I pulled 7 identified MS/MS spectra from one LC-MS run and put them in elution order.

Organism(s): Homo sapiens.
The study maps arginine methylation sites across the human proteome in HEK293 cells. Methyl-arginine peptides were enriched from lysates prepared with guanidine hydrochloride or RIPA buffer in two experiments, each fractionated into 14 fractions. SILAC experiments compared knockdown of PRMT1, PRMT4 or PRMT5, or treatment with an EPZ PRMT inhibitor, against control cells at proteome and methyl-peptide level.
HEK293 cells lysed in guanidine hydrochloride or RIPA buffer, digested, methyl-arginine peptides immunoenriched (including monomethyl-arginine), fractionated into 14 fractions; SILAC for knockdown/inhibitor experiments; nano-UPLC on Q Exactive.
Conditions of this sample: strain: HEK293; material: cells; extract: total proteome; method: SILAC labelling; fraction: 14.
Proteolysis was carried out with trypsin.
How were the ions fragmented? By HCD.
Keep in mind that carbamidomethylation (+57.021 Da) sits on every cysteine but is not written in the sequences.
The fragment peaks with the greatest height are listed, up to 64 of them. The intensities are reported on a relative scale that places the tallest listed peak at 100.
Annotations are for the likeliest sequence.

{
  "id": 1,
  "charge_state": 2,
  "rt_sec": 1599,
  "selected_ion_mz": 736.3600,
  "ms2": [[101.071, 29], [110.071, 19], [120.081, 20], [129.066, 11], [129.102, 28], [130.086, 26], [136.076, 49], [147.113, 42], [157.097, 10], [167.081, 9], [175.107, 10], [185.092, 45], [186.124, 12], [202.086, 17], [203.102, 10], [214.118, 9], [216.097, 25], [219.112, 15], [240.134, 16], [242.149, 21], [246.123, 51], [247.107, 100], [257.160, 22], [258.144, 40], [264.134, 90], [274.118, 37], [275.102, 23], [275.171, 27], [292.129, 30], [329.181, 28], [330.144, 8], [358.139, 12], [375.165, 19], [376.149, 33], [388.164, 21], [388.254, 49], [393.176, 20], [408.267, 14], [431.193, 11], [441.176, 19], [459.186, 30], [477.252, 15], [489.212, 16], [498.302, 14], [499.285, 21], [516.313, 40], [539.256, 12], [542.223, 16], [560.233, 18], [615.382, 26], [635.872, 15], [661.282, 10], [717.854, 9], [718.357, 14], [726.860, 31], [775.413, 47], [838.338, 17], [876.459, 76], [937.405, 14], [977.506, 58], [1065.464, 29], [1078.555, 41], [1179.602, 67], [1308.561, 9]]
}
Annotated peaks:
y1 +K 147.113
y2 +Q 275.171
y3 +L 388.254
y4 +Q 516.313
y5 +V 615.382
y6 +C 775.413
y7 +T 876.459
y8 +T 977.506
y9 +T 1078.555
y10 +T 1179.602
b2 +QY 292.129
b3 +T 393.176
y1-H2O 129.102
y1-NH3 130.086
y2-H2O 257.160
y2-NH3 258.144
y4-H2O 498.302
y4-NH3 499.285
b2-H2O 274.118
b2-NH3 275.102
b3-H2O 375.165
b3-NH3 376.149
b7-H2O 838.338
b8-H2O 937.405
b9-H2O 1065.464
a1 101.071
a2 264.134
precursor-H2O++ 726.860
TT-CO internal 175.107
TT-H2O internal 185.092
TT internal 203.102
QL internal 242.149
CVQ internal 388.164
TCVQ internal 489.212
Y immonium 136.076
Suggested sequence: QYTTTTCVQLQK with an M+1 precursor, 0.90
Chemical formula: C62H103N17O22S
Intensity explained: 68%
Protein match: Huntingtin (HTT, P42858)
Species: Homo sapiens

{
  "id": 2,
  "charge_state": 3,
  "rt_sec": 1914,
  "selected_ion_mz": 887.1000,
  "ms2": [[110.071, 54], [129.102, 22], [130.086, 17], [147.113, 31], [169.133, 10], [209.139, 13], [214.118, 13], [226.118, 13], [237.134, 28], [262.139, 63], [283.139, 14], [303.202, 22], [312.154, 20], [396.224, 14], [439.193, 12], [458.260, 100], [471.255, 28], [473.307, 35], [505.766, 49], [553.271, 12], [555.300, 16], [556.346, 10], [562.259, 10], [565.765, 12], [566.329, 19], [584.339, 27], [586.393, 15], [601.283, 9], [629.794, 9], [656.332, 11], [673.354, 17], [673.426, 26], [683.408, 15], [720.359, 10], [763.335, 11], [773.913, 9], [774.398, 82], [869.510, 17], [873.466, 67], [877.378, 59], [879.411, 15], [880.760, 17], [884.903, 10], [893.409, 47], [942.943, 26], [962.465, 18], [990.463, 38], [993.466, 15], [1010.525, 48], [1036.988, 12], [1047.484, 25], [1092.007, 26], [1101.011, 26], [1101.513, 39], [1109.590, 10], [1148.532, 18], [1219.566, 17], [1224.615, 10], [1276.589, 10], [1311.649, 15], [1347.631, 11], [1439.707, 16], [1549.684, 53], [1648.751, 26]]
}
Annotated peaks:
y1 +K 147.113
y2 +D 262.139
y4 +PV 458.260
b4 562.259
b6 +NS 763.335
b7 +N 877.378
b7++ 439.193
b8 +I 990.463
b9 +G 1047.484
b10 +T 1148.532
b11 +A 1219.566
b12 +G 1276.589
b13 +A 1347.631
b15 +SD 1549.684
b16 +V 1648.751
b17++ +H 893.409
b18++ +V 942.943
b19++ +T 993.466
b20++ +S 1036.988
y1-H2O 129.102
y1-NH3 130.086
b10-H2O++ 565.765
b11-H2O++ 601.283
b12-H2O++ 629.794
b17-NH3++ 884.903
a8 962.465
VH-CO internal 209.139
VH internal 237.134
PVD internal 312.154
H immonium 110.071
Suggested sequence: ERFENSNIGTAGASDVHVTSKPVDK with an M+1 precursor, 0.90
Chemical formula: C112H180N34O41
Intensity explained: 51%
Protein match: A-kinase anchor protein 13 (AKAP13, Q12802)
Species: Homo sapiens

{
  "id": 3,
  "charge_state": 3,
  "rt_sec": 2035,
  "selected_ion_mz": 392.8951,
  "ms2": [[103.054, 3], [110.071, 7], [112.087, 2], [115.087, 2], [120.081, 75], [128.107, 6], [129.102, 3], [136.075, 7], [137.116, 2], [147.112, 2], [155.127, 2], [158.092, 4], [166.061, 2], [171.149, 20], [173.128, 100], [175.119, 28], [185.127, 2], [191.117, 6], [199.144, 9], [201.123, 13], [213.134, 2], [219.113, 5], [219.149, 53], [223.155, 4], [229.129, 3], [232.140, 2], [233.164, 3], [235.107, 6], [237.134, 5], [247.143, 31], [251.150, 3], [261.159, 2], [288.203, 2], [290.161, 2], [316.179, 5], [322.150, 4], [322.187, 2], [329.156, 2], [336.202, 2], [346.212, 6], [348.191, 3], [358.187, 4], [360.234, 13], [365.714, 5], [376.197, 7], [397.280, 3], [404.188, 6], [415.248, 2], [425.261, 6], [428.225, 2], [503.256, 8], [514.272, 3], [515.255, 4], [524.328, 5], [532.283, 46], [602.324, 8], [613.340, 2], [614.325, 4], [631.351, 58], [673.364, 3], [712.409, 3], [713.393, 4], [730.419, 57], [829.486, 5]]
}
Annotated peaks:
y1 +K 147.112
y3 +RG 360.234
y5 +GD 532.283
y6 +V 631.351
y6++ 316.179
y7 +V 730.419
y7++ 365.714
y8 +V 829.486
y8++ 415.248
b2 +SL 201.123
b3 +F 348.191
y1-H2O 129.102
y4-H2O++ 229.129
y5-H2O 514.272
y5-NH3 515.255
y6-H2O 613.340
y6-NH3 614.325
y7-H2O 712.409
y7-NH3 713.393
a2 173.128
VV-CO internal 171.149
VV internal 199.144
FV-CO internal 219.149
LF-CO internal 233.164
FV internal 247.143
LF internal 261.159
GDR internal 329.156
FVV internal 346.212
VGDR internal 428.225
R-NH3 immonium 112.087
F immonium 120.081
Suggested sequence: SLFVVVGDRGK, 0.99
Chemical formula: C53H89N15O15
Mass error: -2.4 ppm
Intensity explained: 77%
Protein match: RNA cytidine acetyltransferase (NAT10, Q9H0A0)
Species: Homo sapiens

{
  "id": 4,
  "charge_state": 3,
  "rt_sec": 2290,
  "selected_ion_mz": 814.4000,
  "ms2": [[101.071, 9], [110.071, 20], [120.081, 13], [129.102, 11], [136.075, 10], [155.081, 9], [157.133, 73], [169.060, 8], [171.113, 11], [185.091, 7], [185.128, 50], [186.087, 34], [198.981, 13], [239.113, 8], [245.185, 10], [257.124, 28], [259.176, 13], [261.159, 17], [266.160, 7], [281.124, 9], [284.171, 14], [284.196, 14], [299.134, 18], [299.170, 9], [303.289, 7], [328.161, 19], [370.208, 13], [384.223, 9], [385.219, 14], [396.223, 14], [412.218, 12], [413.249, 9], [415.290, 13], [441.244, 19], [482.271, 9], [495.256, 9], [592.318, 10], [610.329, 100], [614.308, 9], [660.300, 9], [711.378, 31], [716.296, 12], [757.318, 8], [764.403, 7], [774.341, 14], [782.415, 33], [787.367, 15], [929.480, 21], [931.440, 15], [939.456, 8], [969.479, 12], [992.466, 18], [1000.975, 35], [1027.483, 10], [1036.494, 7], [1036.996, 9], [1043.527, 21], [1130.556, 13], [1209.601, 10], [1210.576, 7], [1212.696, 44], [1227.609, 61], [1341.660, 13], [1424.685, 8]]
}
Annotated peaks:
y2 +HK 284.171
y3 +T 385.219
y5 +PQ 610.329
y6 +T 711.378
y7 +A 782.415
y8 +F 929.480
y9 +N 1043.527
y10 +S 1130.556
y11 +P 1227.609
y11++ 614.308
y12 +N 1341.660
y18++ 1000.975
y19++ +A 1036.494
b2 +AI 185.128
b4 +GQ 370.208
b5 +A 441.244
y1-H2O 129.102
y2-H2O 266.160
y5-H2O 592.318
y7-H2O 764.403
y11-H2O 1209.601
y11-NH3 1210.576
y13-CH4SO 1424.685
y18-NH3++ 992.466
y19-H2O++ 1027.483
a2 157.133
a5 413.249
IG internal 171.113
PS internal 185.091
GQ internal 186.087
TH internal 239.113
GQA internal 257.124
PSN-H2O internal 281.124
PSN internal 299.134
IGQ internal 299.170
PSNL internal 412.218
PSNLTM(+15.99) internal 660.300
Q immonium 101.071
H immonium 110.071
F immonium 120.081
y19++ isotope 1036.996
Suggested sequence: AIGQAPSNLTM(+15.99)NPSNFATPQTHK, 0.99
Chemical formula: C104H165N31O35S
Mass error: -1.0 ppm
Intensity explained: 73%
Protein match: Nuclear receptor coactivator 6 (NCOA6, Q14686)
Species: Homo sapiens

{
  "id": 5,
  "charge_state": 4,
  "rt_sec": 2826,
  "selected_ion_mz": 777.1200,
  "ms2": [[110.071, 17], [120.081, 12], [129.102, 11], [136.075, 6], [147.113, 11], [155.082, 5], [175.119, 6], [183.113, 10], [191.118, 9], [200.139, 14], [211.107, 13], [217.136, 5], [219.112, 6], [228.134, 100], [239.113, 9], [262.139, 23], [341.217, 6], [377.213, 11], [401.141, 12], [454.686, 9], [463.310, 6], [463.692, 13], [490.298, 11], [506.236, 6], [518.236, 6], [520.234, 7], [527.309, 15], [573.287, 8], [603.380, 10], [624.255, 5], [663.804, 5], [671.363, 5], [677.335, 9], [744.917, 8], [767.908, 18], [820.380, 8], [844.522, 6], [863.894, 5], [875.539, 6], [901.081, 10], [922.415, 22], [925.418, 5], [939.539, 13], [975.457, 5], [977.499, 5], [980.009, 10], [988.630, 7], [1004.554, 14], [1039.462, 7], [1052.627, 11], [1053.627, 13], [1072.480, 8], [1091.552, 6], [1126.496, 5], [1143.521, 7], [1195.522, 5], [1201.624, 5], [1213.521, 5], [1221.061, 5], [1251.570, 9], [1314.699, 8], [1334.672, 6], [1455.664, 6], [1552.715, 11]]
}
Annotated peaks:
y1 +K 147.113
y2 +D 262.139
y5 +PVD 573.287
y8 +TFR 977.499
y9 +N 1091.552
y10 +C 1251.570
y12 +GF 1455.664
y13 +P 1552.715
y14++ +S 820.380
y15++ +S 863.894
y25+++ 922.415
b2 +IN 228.134
b3 +I 341.217
y1-H2O 129.102
y17-H2O++ 975.457
b2-NH3 211.107
a2 200.139
PG internal 155.082
PGNM(+15.99)AH internal 624.255
H immonium 110.071
F immonium 120.081
Suggested sequence: INIPGNM(+15.99)AHSSQLSSPGFCNTFRPVDDK, 0.90
Chemical formula: C132H205N39O44S2
Mass error: +2.1 ppm
Intensity explained: 46%
Protein match: PHD and RING finger domain-containing protein 1 (PHRF1, Q9P1Y6)
Species: Homo sapiens

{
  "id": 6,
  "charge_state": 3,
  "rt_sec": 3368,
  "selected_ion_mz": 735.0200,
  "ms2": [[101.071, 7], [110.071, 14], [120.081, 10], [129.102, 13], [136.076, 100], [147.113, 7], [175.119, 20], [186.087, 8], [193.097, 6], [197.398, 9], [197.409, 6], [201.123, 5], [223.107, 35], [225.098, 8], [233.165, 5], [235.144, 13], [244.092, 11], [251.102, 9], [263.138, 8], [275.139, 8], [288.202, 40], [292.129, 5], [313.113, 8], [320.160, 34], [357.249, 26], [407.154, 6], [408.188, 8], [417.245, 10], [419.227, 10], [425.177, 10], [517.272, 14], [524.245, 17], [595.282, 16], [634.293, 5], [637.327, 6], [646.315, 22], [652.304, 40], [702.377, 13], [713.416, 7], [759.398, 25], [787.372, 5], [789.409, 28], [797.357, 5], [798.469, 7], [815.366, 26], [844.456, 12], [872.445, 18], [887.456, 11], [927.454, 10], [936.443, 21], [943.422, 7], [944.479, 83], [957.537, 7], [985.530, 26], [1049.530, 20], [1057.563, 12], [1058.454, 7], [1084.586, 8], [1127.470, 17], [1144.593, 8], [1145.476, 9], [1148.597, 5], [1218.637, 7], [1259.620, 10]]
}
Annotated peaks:
y1 +R 175.119
y2 +L 288.202
y4 +ND 517.272
y5 +E 646.315
y6 +L 759.398
y7 +Q 887.456
y8 +G 944.479
y9 +I 1057.563
y10 +S 1144.593
y11 +D 1259.620
b2 +HS 225.098
b4 +AE 425.177
b5 +V 524.245
b6 +A 595.282
b7 +G 652.304
b8 +Y 815.366
b8++ 408.188
b9 +Q 943.422
b10 +D 1058.454
b11 +S 1145.476
y8-NH3 927.454
b7-H2O 634.293
b8-H2O 797.357
b11-H2O 1127.470
a8 787.372
GQ internal 186.087
SI internal 201.123
QD internal 244.092
YQ internal 292.129
YQD internal 407.154
Q immonium 101.071
H immonium 110.071
Y immonium 136.076
Suggested sequence: HSAEVAGYQDSIGQLENDLR with an M+1 precursor, 0.90
Chemical formula: C92H144N28O35
Intensity explained: 60%
Protein match: Alpha-internexin (INA, Q16352)
Species: Homo sapiens

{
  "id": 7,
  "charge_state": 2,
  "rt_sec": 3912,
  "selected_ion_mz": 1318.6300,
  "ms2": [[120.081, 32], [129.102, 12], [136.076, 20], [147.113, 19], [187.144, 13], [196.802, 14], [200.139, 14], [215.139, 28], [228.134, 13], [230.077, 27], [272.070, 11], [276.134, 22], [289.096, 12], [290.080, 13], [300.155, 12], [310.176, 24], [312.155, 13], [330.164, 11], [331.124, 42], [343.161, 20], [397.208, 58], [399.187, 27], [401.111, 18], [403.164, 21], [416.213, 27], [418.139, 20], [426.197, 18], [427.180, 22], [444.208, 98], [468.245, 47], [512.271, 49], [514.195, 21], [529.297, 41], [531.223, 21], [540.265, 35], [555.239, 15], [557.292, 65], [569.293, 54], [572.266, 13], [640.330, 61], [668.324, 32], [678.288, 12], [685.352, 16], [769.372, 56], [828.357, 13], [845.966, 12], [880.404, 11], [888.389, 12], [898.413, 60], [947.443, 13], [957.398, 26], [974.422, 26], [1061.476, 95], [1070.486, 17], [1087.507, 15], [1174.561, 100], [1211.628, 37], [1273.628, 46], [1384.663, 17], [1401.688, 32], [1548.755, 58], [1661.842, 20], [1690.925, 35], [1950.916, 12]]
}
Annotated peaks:
y1 +K 147.113
y2 +Y 310.176
y3 +S 397.208
y4 +A 468.245
y5 +T 569.293
y6 +A 640.330
y7 +E 769.372
y8 +E 898.413
y9 +Y 1061.476
y10 +L 1174.561
y11 +V 1273.628
y12 +Q 1401.688
y13 +F 1548.755
y14 +I 1661.842
y16 +CE 1950.916
b2 +LT 215.139
b3 +D 330.164
b4 +N 444.208
b5 +I 557.292
b6 +Q 685.352
b8 +CE 974.422
b9 +I 1087.507
y1-H2O 129.102
y8-H2O 880.404
y12-NH3 1384.663
b3-H2O 312.155
b4-H2O 426.197
b4-NH3 427.180
b5-NH3 540.265
b6-NH3 668.324
b7-NH3 828.357
b8-NH3 957.398
b9-NH3 1070.486
a2 187.144
a4 416.213
a5 529.297
NI-CO internal 200.139
NI internal 228.134
DN internal 230.077
CE-H2O internal 272.070
FQ internal 276.134
QC internal 289.096
CE internal 290.080
TDN internal 331.124
DNI internal 343.161
CEI internal 403.164
QCE internal 418.139
IQCE internal 531.223
F immonium 120.081
Y immonium 136.076
Suggested sequence: LTDNIQCEIFQVLYEEATASYK with an M+1 precursor, 0.90
Chemical formula: C117H179N27O40S
Intensity explained: 85%
Protein match: Adenylate kinase isoenzyme 6 (AK6, Q9Y3D8)
Species: Homo sapiens